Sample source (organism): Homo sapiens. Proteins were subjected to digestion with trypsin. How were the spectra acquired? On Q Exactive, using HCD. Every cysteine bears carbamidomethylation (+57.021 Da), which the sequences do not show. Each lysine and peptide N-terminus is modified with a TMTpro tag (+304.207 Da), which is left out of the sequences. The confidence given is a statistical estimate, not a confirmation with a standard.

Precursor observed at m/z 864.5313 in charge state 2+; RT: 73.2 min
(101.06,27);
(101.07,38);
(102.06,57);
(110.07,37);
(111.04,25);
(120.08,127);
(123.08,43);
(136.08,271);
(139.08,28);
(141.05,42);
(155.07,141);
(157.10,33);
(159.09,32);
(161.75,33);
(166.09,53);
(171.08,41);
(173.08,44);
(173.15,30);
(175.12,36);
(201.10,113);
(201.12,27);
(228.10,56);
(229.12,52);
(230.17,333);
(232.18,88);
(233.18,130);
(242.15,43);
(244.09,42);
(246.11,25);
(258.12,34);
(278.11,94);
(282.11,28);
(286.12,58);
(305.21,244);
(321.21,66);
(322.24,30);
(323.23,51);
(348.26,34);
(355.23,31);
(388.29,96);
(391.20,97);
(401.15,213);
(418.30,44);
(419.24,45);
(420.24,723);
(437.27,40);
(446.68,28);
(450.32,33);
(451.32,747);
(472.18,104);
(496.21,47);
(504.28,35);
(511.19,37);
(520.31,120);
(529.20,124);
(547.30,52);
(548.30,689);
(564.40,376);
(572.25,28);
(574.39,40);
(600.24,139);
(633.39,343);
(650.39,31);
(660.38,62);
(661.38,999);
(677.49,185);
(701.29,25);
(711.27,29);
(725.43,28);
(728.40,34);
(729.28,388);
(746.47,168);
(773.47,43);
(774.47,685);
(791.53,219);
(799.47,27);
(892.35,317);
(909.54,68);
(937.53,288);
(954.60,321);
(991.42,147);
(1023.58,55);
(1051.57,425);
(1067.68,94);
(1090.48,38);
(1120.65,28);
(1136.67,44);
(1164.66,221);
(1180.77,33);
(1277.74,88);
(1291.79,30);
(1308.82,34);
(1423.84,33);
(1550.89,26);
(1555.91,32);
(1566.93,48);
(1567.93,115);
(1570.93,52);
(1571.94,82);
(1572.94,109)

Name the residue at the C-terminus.
That is lysine (K).

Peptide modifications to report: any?
No, nothing to report.

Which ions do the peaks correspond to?
101.07 (Q immonium), 136.08 (Y immonium), 242.15 (int QL), 278.11 (int YN), 305.21 (intact tag), 355.23 (int QLI), 391.20 (int IYN), 420.24 (b1), 451.32 (y1), 504.28 (int LIYN), 520.31 (a2), 548.30 (b2), 564.40 (y2), 633.39 (a3), 661.38 (b3), 677.49 (y3), 746.47 (a4), 774.47 (b4), 791.53 (y4), 909.54 (a5), 937.53 (b5), 954.60 (y5), 1023.58 (a6), 1051.57 (b6), 1067.68 (y6), 1164.66 (b7), 1180.77 (y7), 1277.74 (b8), 1291.79 (y8-NH3), 1308.82 (y8)

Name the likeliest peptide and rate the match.
1. DQLIYNLLK (99%)

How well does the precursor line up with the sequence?
Computed m/z 864.5312, giving +0.1 ppm error.

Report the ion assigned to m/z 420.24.
That peak, m/z 420.24, is b1: the first residue (D), charge 1+.

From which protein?
L-lactate dehydrogenase A chain (LDHA, P00338), residues 6 to 14.